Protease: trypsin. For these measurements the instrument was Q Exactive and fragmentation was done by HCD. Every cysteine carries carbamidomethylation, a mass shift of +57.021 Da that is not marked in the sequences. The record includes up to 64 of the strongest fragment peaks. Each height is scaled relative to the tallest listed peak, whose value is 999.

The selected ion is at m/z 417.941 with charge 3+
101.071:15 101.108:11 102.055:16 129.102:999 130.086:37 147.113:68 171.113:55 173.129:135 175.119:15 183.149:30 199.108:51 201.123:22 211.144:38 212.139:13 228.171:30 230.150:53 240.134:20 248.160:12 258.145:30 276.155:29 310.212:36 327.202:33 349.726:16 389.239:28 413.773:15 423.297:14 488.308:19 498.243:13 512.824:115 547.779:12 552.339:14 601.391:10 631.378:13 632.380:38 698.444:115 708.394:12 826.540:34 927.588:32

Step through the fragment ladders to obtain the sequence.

The 3+ precursor at m/z 417.941 corresponds to a neutral mass of 1250.801 Da.

y series, reading in from the C-terminus, initial value water plus a proton (19.018):
y1 147.113: +128.095 = K
y2 276.155: +129.042 = E
y3 389.239: +113.084 = L/I
y4 488.308: +99.069 = V
y5 601.391: +113.083 = L/I
y6 698.444: +97.053 = P
y7 826.540: +128.096 = K
y8 927.588: +101.048 = T
Whole peptide (MH+) minus the last y ion: 324.22 = residues not identified by this step

Result: [324.22 Da]TKPLVLEK, incomplete where a mass is shown. L = Leu or Ile.

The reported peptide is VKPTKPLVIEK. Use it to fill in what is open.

The gap of 324.22 is VKP, calculated 324.216.
Its calculated mass is 1250.796 Da, and the precursor gives 1250.801.

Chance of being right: 99%
Peak labels: 129.102: y1-H2O, 698.444: y6, 512.824: y9(2+), 147.113: y1, 211.144: b2-NH3, 130.086: y1-NH3, 310.212: PLV internal, 826.540: y7, 327.202: KPT internal, 927.588: y8, 228.171: b2, 258.145: y2-H2O, 276.155: y2, 389.239: y3, 488.308: y4, 349.726: y6(2+), 102.055: imm. E, 413.773: y7(2+), 552.339: PLVIE internal, 423.297: PLVI internal, 101.108: imm. K, 601.391: y5